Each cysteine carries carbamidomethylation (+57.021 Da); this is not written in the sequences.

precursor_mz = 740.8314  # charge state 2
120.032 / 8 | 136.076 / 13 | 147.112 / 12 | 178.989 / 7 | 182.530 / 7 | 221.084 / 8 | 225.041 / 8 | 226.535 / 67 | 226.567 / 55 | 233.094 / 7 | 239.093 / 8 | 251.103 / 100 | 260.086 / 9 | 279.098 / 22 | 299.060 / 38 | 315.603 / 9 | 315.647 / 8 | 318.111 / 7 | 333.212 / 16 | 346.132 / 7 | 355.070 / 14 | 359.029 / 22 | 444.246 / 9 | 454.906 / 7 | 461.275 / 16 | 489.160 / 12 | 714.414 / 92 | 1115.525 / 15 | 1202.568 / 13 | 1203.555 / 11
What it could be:
1. DYSGDNDPGVQSVK - 90%
Modifications: none; Mass error: +0.3 ppm; Cleavages seen: 6 of 13; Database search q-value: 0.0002; From protein: Transaldolase (FOMPIDRAFT_1025945, S8F8Q4); Position in protein: 196-209; Neutral mass: 1479.648 Da; Order not fixed by the main ion series: D1-Y2, G4-D7, P8-V10, S12-V13
What each peak is:
* 147.112 = y1
* 333.212 = y3
* 461.275 = y4
* 714.414 = y7
* 1115.525 = y11
* 1202.568 = y12
* 279.098 = b2
* 444.246 = y4-NH3
* 251.103 = a2
* 260.086 = int. SGD
* 136.076 = Imm-Y

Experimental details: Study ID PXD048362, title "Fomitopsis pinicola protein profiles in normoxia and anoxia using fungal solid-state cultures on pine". Material from Fomitopsis pinicola was analysed. Proteolysis: trypsin. MS used: Orbitrap Exploris 480.